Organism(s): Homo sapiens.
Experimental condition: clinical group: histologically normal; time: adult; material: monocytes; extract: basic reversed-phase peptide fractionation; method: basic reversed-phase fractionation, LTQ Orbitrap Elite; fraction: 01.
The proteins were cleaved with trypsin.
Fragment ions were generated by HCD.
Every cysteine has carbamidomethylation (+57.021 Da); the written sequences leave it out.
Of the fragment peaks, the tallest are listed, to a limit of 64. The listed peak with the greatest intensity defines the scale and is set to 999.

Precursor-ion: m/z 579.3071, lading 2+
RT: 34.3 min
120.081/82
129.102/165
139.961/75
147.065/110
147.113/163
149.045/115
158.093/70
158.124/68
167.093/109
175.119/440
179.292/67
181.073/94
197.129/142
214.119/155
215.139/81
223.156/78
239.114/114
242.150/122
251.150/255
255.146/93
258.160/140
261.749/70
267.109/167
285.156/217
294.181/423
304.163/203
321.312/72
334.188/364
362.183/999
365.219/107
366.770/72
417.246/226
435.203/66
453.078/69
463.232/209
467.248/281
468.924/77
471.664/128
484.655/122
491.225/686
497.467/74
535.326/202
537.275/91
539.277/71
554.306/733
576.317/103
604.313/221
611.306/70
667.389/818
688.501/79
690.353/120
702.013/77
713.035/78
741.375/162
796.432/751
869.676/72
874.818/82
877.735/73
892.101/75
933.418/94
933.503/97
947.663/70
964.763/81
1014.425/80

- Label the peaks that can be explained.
  362.183 b(3)
667.389 y(5)
796.432 y(6)
554.306 y(4)
491.225 b(4)
175.119 y(1)
334.188 a(3)
467.248 y(7)²⁺
251.150 LH internal
417.246 y(3)
604.313 b(5)
463.232 a(4)
304.163 y(2)
267.109 HE internal
741.375 b(6)
197.129 a(2)
239.114 HE-CO internal
576.317 a(5)
537.275 y(4)-NH3
223.156 LH-CO internal
158.093 y(1)-NH3

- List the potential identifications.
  {"[Gln->pyro-Glu]-QLHELHLER": "near certain"}

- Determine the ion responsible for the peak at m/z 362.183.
  m/z 362.183 is identified as b(3), representing the first 3 residues (QLH), charge 1+.

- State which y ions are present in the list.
  y1, y2, y3, y4, y5, y6 and y7.